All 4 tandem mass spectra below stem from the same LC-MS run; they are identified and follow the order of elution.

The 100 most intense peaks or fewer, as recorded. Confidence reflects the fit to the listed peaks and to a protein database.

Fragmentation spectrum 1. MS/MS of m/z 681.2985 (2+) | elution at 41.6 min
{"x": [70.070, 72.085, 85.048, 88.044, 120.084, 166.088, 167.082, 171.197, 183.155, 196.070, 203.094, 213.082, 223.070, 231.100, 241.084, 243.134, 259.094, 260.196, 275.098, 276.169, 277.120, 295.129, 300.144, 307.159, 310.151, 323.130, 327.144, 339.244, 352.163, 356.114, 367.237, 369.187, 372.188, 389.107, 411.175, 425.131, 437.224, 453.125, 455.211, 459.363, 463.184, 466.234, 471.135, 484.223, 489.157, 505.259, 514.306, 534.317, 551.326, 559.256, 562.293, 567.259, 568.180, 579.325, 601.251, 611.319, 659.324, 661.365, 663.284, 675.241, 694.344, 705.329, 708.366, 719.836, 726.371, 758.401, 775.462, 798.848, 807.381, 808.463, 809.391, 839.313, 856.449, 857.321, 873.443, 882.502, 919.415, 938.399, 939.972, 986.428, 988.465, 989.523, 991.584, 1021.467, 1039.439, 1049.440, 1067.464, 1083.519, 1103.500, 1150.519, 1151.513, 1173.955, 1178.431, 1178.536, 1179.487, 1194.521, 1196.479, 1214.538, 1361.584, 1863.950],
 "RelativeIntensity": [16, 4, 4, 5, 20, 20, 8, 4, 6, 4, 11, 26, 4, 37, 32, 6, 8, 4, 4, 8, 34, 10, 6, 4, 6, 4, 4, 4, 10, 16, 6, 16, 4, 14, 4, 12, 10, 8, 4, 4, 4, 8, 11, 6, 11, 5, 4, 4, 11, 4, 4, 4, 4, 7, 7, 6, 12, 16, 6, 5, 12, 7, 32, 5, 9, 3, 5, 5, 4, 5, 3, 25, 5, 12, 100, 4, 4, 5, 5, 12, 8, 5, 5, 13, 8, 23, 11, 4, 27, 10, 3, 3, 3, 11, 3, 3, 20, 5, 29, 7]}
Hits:
1. EEDDPDRPIEF (0.99)
Formula: C58H84N14O24; Share of listed intensity explained: 50%; Cleavages seen: 7 of 10
Explained peaks:
166.09 y1
295.13 y2
505.26 y4
661.37 y5
873.44 y7
437.22 y7++
988.47 y8
1103.50 y9
259.09 b2
857.32 b7
1067.46 b9
277.12 y2-H2O
1214.54 y10-H2O
241.08 b2-H2O
356.11 b3-H2O
471.14 b4-H2O
568.18 b5-H2O
839.31 b7-H2O
1049.44 b9-H2O
1179.49 b10-NH3
231.10 a2
1361.58 parent
243.13 internal-IE
369.19 internal-PDR
579.33 internal-PDRPI
708.37 internal-PDRPIE

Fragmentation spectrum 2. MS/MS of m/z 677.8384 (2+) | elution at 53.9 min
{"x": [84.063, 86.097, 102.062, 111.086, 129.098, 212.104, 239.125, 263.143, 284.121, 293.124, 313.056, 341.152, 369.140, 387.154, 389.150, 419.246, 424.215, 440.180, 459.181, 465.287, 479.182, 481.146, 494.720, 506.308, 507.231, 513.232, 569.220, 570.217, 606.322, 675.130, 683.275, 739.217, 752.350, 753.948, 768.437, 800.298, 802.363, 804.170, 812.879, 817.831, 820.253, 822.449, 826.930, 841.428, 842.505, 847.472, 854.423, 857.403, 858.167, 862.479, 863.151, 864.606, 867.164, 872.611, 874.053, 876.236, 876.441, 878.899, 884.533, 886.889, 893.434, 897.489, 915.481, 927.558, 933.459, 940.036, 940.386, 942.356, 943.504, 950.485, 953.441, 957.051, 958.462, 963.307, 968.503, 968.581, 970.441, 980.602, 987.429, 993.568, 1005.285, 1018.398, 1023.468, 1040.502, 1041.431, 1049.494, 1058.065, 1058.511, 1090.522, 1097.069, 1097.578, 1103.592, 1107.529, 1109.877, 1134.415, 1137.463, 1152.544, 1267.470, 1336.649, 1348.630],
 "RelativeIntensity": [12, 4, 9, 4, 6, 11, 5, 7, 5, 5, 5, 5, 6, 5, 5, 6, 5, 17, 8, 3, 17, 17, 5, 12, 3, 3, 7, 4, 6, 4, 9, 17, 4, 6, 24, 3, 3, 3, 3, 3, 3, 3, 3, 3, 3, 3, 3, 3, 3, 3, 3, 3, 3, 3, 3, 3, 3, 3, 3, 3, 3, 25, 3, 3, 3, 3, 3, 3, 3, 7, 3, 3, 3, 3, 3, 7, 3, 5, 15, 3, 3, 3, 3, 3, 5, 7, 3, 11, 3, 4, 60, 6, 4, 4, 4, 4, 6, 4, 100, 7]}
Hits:
1. QEEAEYVRALF (0.98)
Formula: C61H91N15O20; Share of listed intensity explained: 25%; Cleavages seen: 5 of 10
Explained peaks:
506.31 y4
768.44 y6
897.49 y7
968.50 y8
1097.58 y9
387.15 b3
369.14 b3-H2O
440.18 b4-H2O
569.22 b5-H2O
494.72 b8-NH3++
1058.51 b9-H2O
86.10 immonium L/I

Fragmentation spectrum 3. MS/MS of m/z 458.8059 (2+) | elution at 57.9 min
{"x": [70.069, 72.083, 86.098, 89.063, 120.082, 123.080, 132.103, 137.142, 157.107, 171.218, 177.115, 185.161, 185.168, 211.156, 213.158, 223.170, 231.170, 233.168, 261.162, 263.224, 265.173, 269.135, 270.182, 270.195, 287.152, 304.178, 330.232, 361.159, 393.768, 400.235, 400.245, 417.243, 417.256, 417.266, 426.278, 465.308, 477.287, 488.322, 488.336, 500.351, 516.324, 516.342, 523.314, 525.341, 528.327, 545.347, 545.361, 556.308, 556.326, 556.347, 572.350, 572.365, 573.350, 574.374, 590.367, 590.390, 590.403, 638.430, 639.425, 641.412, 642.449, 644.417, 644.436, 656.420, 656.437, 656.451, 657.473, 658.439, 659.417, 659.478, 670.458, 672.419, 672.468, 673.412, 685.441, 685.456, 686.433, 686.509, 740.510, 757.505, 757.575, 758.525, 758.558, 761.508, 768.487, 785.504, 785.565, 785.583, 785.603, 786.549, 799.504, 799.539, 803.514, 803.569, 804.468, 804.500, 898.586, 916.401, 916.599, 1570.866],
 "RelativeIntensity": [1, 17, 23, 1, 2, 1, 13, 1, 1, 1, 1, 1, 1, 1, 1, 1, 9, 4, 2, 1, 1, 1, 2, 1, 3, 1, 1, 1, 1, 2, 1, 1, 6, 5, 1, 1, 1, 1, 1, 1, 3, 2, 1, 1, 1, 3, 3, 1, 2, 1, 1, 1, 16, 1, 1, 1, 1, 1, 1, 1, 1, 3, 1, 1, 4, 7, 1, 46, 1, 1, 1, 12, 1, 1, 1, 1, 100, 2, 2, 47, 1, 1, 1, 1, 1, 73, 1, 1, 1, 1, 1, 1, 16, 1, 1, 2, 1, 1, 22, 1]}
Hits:
1. IFRVGLVL (0.99)
Formula: C45H77N11O9; Share of listed intensity explained: 83%; Cleavages seen: 7 of 7
Explained peaks:
132.10 y1
231.17 y2
500.35 y5
656.45 y6
803.51 y7
261.16 b2
417.26 b3
516.32 b4
573.35 b5
686.43 b6
785.50 b7
213.16 y2-H2O
639.43 y6-NH3
400.24 b3-NH3
556.33 b5-NH3
768.49 b7-NH3
233.17 a2
488.34 a4
658.44 a6
757.51 a7
916.60 parent
270.18 internal-VGL
304.18 internal-FR
72.08 immonium V
86.10 immonium L/I
120.08 immonium F

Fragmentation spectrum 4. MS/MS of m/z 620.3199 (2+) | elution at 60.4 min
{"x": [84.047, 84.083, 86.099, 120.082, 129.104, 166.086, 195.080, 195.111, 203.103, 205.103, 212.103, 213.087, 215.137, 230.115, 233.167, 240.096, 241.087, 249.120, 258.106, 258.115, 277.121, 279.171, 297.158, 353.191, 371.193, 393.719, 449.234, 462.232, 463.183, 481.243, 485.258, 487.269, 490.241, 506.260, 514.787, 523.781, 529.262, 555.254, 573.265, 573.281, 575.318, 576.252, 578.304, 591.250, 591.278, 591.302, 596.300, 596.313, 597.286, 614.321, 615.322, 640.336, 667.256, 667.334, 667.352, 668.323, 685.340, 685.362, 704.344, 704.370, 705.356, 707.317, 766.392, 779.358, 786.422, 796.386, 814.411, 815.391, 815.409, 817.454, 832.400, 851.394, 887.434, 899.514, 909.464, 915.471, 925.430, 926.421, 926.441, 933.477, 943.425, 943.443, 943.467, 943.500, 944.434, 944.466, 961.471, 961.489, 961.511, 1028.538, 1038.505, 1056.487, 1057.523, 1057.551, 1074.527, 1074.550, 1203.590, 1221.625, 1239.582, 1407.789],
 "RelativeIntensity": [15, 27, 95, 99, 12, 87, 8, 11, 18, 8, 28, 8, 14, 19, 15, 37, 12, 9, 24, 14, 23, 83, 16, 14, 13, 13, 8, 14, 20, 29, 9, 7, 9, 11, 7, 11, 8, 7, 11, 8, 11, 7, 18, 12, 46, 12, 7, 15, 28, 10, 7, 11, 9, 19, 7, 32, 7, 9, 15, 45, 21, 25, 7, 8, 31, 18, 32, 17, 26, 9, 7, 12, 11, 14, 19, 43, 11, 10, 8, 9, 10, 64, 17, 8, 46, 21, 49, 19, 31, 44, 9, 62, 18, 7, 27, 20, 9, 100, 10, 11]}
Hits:
1. QEIKDAFELF (0.99)
Formula: C58H86N12O18; Share of listed intensity explained: 44%; Cleavages seen: 6 of 9
Explained peaks:
166.09 y1
279.17 y2
258.11 b2
371.19 b3
614.32 b5
685.36 b6
961.47 b8
481.24 b8++
1074.55 b9
240.10 b2-H2O
241.09 b2-NH3
596.30 b5-H2O
597.29 b5-NH3
667.33 b6-H2O
668.32 b6-NH3
814.41 b7-H2O
815.39 b7-NH3
943.44 b8-H2O
944.43 b8-NH3
1057.52 b9-NH3
529.26 b9-NH3++
230.12 a2
933.48 a8
277.12 internal-FE
463.18 internal-DAFE
86.10 immonium L/I
120.08 immonium F
615.32 b5 isotope
815.41 b7-H2O isotope

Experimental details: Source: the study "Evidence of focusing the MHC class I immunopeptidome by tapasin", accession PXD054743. organism=Homo sapiens. The study asks whether the peptide-editing chaperone tapasin focuses the MHC class I peptide repertoire toward high-affinity ligands. MHC class I peptides were eluted from 721.220 cells engineered to express tapasin and one of three closely related allomorphs: HLA-B*44:02 (tapasin dependent), HLA-B*44:05 (tapasin independent) or HLA-B*44:05 W147A (tapasin dependent). The peptides of each line were fractionated into pools and analysed by mass spectrometry. These are peptides measured without any protease digest. Spectrometer: TripleTOF 5600.